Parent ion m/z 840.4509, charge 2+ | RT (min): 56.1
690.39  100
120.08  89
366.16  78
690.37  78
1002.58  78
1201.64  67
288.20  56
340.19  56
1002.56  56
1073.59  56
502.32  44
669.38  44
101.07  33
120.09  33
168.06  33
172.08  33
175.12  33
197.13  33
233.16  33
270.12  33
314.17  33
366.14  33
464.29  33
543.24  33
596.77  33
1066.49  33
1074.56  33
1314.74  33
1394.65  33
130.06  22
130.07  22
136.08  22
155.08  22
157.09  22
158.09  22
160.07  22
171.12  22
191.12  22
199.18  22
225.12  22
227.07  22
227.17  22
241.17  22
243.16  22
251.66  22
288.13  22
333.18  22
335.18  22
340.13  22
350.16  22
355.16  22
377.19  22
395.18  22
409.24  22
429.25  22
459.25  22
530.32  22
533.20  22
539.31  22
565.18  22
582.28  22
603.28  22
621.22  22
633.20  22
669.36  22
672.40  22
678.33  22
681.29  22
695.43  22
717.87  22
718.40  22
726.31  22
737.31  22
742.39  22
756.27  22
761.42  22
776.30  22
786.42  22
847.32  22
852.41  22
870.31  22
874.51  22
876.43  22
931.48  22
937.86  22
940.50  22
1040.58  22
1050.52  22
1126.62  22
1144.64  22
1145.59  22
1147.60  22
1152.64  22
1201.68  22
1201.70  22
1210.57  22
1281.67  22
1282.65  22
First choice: FAM[+15.9949]LGAAGAIAPEIFGK, almost certain
Molecular formula: C78H122N18O21S
Precursor error: +7.1 ppm
Intensity explained: 19%
Bond coverage: 9 of 16
Protein match: Chlorophyll a-b binding protein, chloroplastic (LOC115720381, A0AB40E8I5)
Residues: 110-126
Taxon: Cannabis sativa
Observed mass: 1678.887 Da
Order not fixed by the main ion series: F1-M3, G8-A9, P12-E13, I14-K17
Peak annotations: 120.08 immonium F | 191.12 a2 | 429.25 y8-NH3++ | 464.29 y4 | 678.33 b7 | 690.37 y6 | 742.39 b9-CH4SO | 761.42 y7 | 874.51 y8 | 1002.56 y10 | 1073.59 y11 | 1126.62 y12-H2O | 1144.64 y12 | 1201.68 y13 | 1314.74 y14

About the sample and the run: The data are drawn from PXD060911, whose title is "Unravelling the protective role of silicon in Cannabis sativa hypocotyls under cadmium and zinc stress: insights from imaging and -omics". Sample organism: Cannabis sativa. Sample conditions: material: hypocotyl; treatment: cadmium + silicon. Digestion was done with trypsin. Mass spectrometer TripleTOF 6600, fragmentation CID.